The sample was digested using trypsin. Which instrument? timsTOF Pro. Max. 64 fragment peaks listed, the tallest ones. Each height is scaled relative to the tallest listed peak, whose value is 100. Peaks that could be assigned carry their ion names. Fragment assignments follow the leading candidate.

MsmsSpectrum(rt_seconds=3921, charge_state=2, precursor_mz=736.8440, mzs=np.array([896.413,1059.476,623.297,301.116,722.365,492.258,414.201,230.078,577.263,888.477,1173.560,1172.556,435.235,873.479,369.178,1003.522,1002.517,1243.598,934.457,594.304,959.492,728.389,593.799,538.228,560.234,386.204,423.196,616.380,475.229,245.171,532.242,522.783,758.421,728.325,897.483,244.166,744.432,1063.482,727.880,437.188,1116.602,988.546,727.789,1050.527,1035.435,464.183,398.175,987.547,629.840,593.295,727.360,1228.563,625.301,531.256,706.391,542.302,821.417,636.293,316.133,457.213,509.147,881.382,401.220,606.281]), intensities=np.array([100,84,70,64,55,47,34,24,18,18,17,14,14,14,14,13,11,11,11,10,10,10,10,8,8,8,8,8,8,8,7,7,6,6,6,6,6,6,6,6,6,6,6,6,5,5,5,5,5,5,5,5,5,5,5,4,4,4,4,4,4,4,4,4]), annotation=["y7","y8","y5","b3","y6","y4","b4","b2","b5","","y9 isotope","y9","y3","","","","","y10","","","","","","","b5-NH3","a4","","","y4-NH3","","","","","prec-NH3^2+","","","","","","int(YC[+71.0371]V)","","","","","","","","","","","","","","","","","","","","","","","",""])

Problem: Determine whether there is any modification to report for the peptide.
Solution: Yes. The peptide carries the following: propionamide on C6.

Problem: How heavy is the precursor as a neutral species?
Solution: 1471.673 Da, from (m/z − 1.00728) × 2.

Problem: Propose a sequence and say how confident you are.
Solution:
1. DNALYC[+71.0371]VMGPYR [99%]

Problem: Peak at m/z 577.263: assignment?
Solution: The signal at m/z 577.263 corresponds to b5, namely the first 5 residues (DNALY), charge 1+.

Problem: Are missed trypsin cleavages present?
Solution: There are none.

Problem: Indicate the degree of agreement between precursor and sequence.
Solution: The calculated m/z equals 736.8367; accordingly, the error equals +9.9 ppm.

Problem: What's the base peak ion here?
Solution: Peak m/z 896.413 -> y7: the last 7 residues (CVMGPYR), charge 1+.